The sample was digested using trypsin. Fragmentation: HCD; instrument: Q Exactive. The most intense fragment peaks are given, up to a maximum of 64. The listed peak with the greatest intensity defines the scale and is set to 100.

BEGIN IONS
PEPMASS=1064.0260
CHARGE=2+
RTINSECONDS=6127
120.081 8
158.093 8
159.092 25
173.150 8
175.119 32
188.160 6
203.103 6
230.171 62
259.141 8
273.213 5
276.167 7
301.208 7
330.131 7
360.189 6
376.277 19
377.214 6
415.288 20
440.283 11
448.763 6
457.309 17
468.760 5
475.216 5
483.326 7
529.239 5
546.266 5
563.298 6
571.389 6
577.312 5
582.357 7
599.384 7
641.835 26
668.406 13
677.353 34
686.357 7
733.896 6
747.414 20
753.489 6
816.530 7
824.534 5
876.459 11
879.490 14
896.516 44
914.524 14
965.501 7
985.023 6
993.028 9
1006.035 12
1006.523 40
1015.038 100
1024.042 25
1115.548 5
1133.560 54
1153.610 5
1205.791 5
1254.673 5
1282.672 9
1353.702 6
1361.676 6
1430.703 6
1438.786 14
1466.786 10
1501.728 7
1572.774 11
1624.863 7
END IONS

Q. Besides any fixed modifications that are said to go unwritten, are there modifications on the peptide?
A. Yes. To be listed: a TMT 6/10/11-plex tag on the N-terminus and phosphorylation on S5.

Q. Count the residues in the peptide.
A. Its length is 17 residues.

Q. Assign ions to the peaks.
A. 175.119 y1, 276.167 y2, 377.214 y3, 563.298 y4, 747.414 y6, 876.459 y7, 1133.560 y10, 1361.676 y12, 301.208 b1, 457.309 b2, 599.384 b4, 158.093 y1-NH3, 259.141 y2-NH3, 360.189 y3-NH3, 546.266 y4-NH3, 1115.548 y10-H2O, 1430.703 y13-H3PO4, 1501.728 y14-H3PO4, 1572.774 y15-H3PO4, 440.283 b2-NH3, 582.357 b4-NH3, 668.406 b5-H3PO4, 896.516 b7-H3PO4, 1153.610 b10-H3PO4, 577.312 b10-H3PO4^2+, 1282.672 b11-H3PO4, 641.835 b11-H3PO4^2+, 1353.702 b12-H3PO4, 677.353 b12-H3PO4^2+, 1466.786 b13-H3PO4, 733.896 b13-H3PO4^2+, 273.213 a1, 571.389 a4, 1015.038 parent-H3PO4^2+, 203.103 int TT, 330.131 int AEE, 159.092 imm(W), 230.171 intact tag

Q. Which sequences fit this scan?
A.
- (tmt)-ARAAS(ph)LDGAEEALWTTR: 99%

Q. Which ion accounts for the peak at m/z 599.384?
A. For m/z 599.384, the assignment is b4: the first 4 residues (ARAA), charge 1+.

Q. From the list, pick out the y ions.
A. y1, y2, y3, y4, y6, y7, y10 and y12.

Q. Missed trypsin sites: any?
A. Yes, 1; the enzyme did not cut after R2.

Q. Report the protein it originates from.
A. Long-chain-fatty-acid--CoA ligase ACSBG1 (Acsbg1, Q99PU5), residues 66 to 82.